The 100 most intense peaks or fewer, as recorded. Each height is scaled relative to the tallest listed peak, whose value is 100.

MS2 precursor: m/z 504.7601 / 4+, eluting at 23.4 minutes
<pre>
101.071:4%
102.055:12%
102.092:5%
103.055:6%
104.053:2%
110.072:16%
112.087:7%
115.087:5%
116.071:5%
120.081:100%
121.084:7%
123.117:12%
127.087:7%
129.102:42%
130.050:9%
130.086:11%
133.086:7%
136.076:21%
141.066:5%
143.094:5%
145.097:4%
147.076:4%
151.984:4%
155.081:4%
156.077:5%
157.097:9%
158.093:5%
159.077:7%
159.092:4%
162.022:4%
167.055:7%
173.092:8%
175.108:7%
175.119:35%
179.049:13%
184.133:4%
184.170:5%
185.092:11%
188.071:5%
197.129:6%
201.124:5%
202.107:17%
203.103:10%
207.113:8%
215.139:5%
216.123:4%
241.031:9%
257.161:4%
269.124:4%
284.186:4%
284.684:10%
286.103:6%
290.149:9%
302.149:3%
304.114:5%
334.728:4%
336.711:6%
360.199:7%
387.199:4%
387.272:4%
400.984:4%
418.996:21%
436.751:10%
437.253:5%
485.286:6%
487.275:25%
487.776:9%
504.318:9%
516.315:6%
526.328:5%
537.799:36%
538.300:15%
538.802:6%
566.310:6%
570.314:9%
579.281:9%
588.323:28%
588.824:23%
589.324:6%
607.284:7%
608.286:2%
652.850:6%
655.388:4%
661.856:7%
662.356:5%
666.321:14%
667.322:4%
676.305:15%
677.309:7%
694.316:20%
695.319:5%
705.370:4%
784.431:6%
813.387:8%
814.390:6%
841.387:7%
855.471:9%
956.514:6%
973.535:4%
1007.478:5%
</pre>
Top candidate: TERGYSFTTTAEREIVR - 99%
PTMs: none
Monoisotopic mass: 2015.0072 Da
Intensity explained: 57%
Bond coverage: 11 of 16
Order not fixed by the main ion series: T1-R3, G4-Y5, A11-E12, I15-V16
Ions assigned: 102.055 E immonium; 112.087 R-NH3 immonium; 120.081 F immonium; 121.084 F immonium 13C; 136.076 Y immonium; 145.097 internal TA-CO; 155.081 internal TA-H2O; 158.093 y(1)-NH3; 173.092 internal TA; 175.119 y(1); 203.103 a(2); 257.161 y(2)-NH3; 336.711 y(5)²⁺; 387.199 b(3); 387.272 y(3); 436.751 y(7)²⁺; 437.253 y(7)²⁺ 13C; 487.275 y(8)²⁺; 487.776 y(8)²⁺ 13C; 516.315 y(4); 537.799 y(9)²⁺; 538.300 y(9)²⁺ 13C; 538.802 y(9)²⁺ 13C2; 588.323 y(10)²⁺; 588.824 y(10)²⁺ 13C; 589.324 y(10)²⁺ 13C2; 607.284 b(5); 608.286 b(5) 13C; 652.850 y(11)-H2O²⁺; 655.388 y(5)-NH3; 661.856 y(11)²⁺; 662.356 y(11)²⁺ 13C; 666.321 a(6); 667.322 a(6) 13C; 676.305 b(6)-H2O; 677.309 b(6)-H2O 13C; 694.316 b(6); 695.319 b(6) 13C; 705.370 y(12)²⁺; 784.431 y(6)-NH3; 813.387 a(7); 814.390 a(7) 13C; 841.387 b(7); 855.471 y(7)-NH3; 956.514 y(8)-NH3; 973.535 y(8)

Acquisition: Sample organism: Homo sapiens. Experimental condition: strain: EBV-transformed B-lymphoblastoid cell line; material: cells; medium: RPMI with 10% fetal calf serum; extract: HLA-DQ bound peptides, anti-DQ affinity purification and acid elution; method: nano-LC C18, Q Exactive data-dependent acquisition, positive mode. The spectra were recorded with HCD fragmentation.